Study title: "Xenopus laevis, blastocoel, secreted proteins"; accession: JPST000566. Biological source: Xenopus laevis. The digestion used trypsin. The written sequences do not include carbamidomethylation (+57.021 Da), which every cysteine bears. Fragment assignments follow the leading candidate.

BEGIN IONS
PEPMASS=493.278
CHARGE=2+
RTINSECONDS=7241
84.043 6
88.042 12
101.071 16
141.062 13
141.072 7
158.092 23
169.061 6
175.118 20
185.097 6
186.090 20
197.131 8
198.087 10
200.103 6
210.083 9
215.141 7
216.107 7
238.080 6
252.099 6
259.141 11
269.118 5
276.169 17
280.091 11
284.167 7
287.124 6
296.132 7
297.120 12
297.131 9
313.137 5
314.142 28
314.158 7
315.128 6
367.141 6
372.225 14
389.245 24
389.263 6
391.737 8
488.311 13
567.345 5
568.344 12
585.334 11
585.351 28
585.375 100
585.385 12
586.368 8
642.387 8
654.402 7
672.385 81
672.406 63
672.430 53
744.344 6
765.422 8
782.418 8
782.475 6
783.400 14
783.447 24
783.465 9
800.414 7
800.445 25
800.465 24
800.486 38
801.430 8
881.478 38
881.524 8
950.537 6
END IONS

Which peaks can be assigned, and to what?
y1 +R (175.12); y2 +T (276.17); y3 +L (389.25); y4 +V (488.31); y5 +P (585.38); y6 +S (672.41); y7 +Q (800.47); b2 +NA (186.09); b3 +Q (314.14); y2-17 (259.14); y3-17 (372.23); y5-18 (567.35); y5-17 (568.34); y6-18 (654.40); y7-18 (782.48); y7-17 (783.45); y7-18^2 (391.74); b2-17 (169.06); b3-18 (296.13); b3-17 (297.12); a2 (158.09); int SP (185.10); int PV (197.13); int AQ (200.10); int LT (215.14); immonium Q-17 (84.04); immonium Q (101.07)

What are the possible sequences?
NAQSPVLTR [0.99]

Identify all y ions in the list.
y1, y2, y3, y4, y5, y6 and y7.